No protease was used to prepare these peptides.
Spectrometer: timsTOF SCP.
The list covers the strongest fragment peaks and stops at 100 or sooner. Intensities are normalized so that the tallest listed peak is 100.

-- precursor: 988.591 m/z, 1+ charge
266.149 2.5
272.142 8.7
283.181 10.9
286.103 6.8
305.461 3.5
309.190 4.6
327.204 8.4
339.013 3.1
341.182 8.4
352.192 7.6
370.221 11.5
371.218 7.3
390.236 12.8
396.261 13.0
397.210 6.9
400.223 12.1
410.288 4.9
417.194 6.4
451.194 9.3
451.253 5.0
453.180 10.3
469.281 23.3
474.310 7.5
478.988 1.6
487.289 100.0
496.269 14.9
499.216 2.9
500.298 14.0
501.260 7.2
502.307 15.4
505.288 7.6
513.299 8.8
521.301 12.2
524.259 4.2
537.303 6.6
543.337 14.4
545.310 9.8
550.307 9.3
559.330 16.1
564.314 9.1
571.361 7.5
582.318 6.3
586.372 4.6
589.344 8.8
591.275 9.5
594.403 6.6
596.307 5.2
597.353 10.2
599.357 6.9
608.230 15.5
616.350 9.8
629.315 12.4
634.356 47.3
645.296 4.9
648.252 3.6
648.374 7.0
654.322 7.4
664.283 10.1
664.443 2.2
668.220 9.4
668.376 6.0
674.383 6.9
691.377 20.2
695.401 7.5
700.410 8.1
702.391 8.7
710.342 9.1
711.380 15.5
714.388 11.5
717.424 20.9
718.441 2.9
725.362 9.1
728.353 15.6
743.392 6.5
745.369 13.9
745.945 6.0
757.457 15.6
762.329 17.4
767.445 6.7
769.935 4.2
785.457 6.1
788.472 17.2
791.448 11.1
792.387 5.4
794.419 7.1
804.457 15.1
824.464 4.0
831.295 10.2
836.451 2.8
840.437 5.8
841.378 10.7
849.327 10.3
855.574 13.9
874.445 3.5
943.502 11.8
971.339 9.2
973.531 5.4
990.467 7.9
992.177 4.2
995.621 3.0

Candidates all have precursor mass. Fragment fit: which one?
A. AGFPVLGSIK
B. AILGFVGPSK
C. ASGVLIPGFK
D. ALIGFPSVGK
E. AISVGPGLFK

Choice D, ALIGFPSVGK. Ion types: b and y; matched: 0 for A, 5 for B, 1 for C, 8 for D and 5 for E.

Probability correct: 99%
Assigned peaks:
mz,ion
341.18,internal PSVG
390.24,y4
469.28,y5-H2O
474.31,a5
487.29,y5
502.31,b5
571.36,a6
599.36,b6
616.35,y6-H2O
634.36,y6
668.38,b7-H2O
691.38,y7
757.46,a8
767.45,b8-H2O
785.46,b8
804.46,y8
824.46,b9-H2O
Likely interfering peptide: SLAPVNIFK (1+), giving b6 582.32, b7 695.40, y6 717.42, y7 788.47